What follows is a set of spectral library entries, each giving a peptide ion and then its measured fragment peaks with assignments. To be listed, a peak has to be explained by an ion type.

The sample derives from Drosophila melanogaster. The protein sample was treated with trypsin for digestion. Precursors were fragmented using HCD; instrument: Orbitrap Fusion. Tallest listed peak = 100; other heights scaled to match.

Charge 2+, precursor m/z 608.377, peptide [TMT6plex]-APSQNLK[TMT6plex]
Ion at 157.097, int. 3 int. PS-CO
Ion at 185.092, int. 3 int. PS
Ion at 216.097, int. 2 int. SQ
Ion at 230.170, int. 100 tag ion
Ion at 243.108, int. 1 int. QN
Ion at 273.212, int. 45 a1
Ion at 295.140, int. 4 int. PSQ-H2O
Ion at 301.207, int. 54 b1
Ion at 313.150, int. 4 int. PSQ
Ion at 330.140, int. 2 int. SQN
Ion at 376.275, int. 28 y1
Ion at 398.260, int. 3 b2
Ion at 427.193, int. 8 int. PSQN
Ion at 449.762, int. 1 y6-NH3++
Ion at 457.296, int. 2 a3
Ion at 458.277, int. 4 y6++
Ion at 485.292, int. 5 b3
Ion at 489.359, int. 15 y2
Ion at 540.277, int. 5 int. PSQNL
Ion at 585.353, int. 3 a4
Ion at 586.376, int. 2 y3-NH3
Ion at 599.370, int. 2 p-H2O++
Ion at 599.863, int. 5 p-NH3++
Ion at 603.402, int. 18 y3
Ion at 613.349, int. 7 b4
Ion at 699.398, int. 4 a5
Ion at 714.433, int. 5 y4-NH3
Ion at 727.392, int. 14 b5
Ion at 731.460, int. 8 y4
Ion at 801.464, int. 2 y5-NH3
Ion at 812.482, int. 5 a6
Ion at 818.492, int. 14 y5
Ion at 840.476, int. 5 b6
Ion at 897.534, int. 3 y6-H2O
Ion at 898.519, int. 5 y6-NH3
Ion at 915.545, int. 80 y6
Posterior probability: 99%

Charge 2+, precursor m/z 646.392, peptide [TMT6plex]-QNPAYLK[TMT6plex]
Ion at 136.075, int. 5 Imm-Y
Ion at 141.102, int. 3 int. PA-CO
Ion at 169.097, int. 8 int. PA
Ion at 212.103, int. 10 int. NP
Ion at 230.170, int. 100 tag ion
Ion at 283.140, int. 7 int. NPA
Ion at 330.233, int. 41 a1
Ion at 332.160, int. 11 int. PAY
Ion at 358.228, int. 69 b1
Ion at 376.275, int. 51 y1
Ion at 444.276, int. 28 a2
Ion at 445.245, int. 3 int. PAYL
Ion at 446.203, int. 5 int. NPAY
Ion at 455.245, int. 3 b2-NH3
Ion at 472.271, int. 67 b2
Ion at 489.359, int. 38 y2
Ion at 569.324, int. 10 b3
Ion at 612.366, int. 12 a4
Ion at 623.335, int. 5 b4-NH3
Ion at 637.879, int. 21 p-NH3++
Ion at 640.361, int. 32 b4
Ion at 652.423, int. 41 y3
Ion at 723.459, int. 15 y4
Ion at 775.429, int. 16 a5
Ion at 786.395, int. 3 b5-NH3
Ion at 803.424, int. 31 b5
Ion at 820.513, int. 83 y5
Ion at 888.514, int. 4 a6
Ion at 916.507, int. 15 b6
Ion at 917.532, int. 5 y6-NH3
Ion at 934.559, int. 30 y6
Posterior probability: 99%